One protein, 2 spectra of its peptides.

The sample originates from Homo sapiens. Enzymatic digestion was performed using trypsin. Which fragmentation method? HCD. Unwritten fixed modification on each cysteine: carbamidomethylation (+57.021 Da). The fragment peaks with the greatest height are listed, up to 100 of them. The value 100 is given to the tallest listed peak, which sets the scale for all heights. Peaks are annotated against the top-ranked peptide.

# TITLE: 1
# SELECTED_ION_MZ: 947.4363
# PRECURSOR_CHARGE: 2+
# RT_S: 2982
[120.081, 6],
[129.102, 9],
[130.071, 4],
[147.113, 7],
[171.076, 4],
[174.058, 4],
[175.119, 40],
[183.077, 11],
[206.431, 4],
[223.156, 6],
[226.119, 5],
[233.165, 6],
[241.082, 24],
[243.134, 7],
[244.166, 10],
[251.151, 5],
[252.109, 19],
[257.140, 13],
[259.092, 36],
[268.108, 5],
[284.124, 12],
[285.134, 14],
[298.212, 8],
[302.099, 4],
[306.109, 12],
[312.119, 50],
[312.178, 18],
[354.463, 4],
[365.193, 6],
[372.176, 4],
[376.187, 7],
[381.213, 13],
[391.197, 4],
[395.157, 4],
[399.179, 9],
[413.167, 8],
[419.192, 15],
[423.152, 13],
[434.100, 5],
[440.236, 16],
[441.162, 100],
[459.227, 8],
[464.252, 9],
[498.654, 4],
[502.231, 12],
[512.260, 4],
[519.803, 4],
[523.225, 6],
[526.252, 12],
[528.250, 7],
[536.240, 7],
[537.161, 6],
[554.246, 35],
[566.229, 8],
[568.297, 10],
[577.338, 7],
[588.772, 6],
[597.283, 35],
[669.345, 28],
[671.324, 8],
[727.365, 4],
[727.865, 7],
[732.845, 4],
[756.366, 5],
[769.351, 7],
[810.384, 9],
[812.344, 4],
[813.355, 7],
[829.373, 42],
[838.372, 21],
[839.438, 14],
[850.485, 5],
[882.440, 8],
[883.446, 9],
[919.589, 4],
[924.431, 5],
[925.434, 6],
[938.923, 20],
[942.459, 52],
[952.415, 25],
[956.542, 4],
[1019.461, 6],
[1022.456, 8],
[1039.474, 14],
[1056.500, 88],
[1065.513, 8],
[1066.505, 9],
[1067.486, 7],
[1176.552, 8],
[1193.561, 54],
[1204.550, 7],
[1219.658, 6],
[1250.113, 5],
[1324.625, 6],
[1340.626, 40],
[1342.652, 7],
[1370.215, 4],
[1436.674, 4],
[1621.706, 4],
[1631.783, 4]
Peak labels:
y1+ +R	175.119
y2+ +H	312.178
y3+ +Q	440.236
y4+ +Q	568.297
y5+ +T	669.345
y6+ +C	829.373
y7+ +L	942.459
y8+ +N	1056.500
y9+ +H	1193.561
y9++	597.283
y10+ +F	1340.626
y11++ +L	727.365
b2+ +(pyro)-QA	183.077
b3+ +E	312.119
b4+ +E	441.162
b5+ +L	554.246
b7+ +FH	838.372
b8+ +N	952.415
y6-NH3+	812.344
y7-NH3+	925.434
y8-NH3+	1039.474
y9-NH3++	588.772
y11-NH3+	1436.674
b4-H2O+	423.152
b5-H2O+	536.240
a3+	284.124
a4+	413.167
a5+	526.252
a7+	810.384
precursor-NH3++	938.923
internal-EE-H2O	241.082
internal-EL	243.134
internal-HN	252.109
internal-FH-CO	257.140
internal-EE	259.092
internal-FH	285.134
internal-HNL	365.193
internal-EEL	372.176
internal-FHN	399.179
internal-LFHN	512.260
immonium F	120.081
y11++ iso1	727.865
Peptide candidates:
1. (pyro)-QAEELFHNLCTQQHR (confidence 99%)

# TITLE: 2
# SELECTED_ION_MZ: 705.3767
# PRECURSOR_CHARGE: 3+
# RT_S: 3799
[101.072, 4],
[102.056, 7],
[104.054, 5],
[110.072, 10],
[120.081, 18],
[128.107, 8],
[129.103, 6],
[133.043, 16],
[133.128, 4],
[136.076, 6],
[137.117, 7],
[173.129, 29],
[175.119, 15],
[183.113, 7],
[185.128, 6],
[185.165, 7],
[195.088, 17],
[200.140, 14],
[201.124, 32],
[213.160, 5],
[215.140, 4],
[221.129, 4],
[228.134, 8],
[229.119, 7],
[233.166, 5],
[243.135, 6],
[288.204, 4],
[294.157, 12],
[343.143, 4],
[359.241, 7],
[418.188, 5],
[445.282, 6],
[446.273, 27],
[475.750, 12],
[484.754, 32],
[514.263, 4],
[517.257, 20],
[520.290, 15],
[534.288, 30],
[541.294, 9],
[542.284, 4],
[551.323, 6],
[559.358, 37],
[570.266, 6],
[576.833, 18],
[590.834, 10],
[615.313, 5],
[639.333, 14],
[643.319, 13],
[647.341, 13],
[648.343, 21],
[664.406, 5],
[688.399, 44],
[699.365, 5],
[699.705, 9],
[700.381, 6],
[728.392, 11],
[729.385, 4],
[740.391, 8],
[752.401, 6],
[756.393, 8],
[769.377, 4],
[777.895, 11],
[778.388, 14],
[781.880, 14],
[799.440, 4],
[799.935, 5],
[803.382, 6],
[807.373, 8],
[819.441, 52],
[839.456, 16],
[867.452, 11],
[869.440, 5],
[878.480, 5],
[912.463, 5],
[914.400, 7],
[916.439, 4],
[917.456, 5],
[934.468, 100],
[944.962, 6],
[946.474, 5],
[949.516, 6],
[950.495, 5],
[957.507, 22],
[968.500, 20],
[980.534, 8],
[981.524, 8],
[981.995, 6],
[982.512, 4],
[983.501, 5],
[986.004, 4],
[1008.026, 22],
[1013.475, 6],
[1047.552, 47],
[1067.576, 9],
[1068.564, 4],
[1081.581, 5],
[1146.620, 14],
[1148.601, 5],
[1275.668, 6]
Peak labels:
y1+ +R	175.119
y2+ +L	288.204
y3+ +A	359.241
y4+ +S	446.273
y5+ +L	559.358
y6+ +E	688.399
y7+ +M	819.441
y8+ +D	934.468
y9+ +I	1047.552
y10+ +V	1146.620
y11+ +E	1275.668
y14++ +PPK	799.440
y16++ +CR	957.507
y17++ +T	1008.026
b2+ +VT	201.124
b4+ +CR	517.257
b7+ +PPK	839.456
b8+ +E	968.500
b8++	484.754
b9+ +V	1067.576
b9++	534.288
b10++ +I	590.834
b11++ +D	648.343
b13++ +ME	778.388
b2-H2O+	183.113
b3-H2O+	343.143
b8-H2O+	950.495
b8-H2O++	475.750
b11-H2O++	639.333
b13-H2O++	769.377
b15-H2O++	869.440
a2+	173.129
precursor-NH3+++	699.705
internal-AL	185.128
internal-VI-CO	185.165
internal-VI	213.160
internal-EL-CO	215.140
internal-EV	229.119
internal-EL	243.135
internal-TCR	418.188
internal-PPKEV	551.323
internal-PPKEVI	664.406
immonium E	102.056
immonium M	104.054
immonium C(cam)	133.043
y14++ iso1	799.935
Peptide candidates:
1. VTCRPPKEVIDMELSALR (confidence 99%)

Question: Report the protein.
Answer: E3 ubiquitin-protein ligase RNF213 (RNF213, Q63HN8).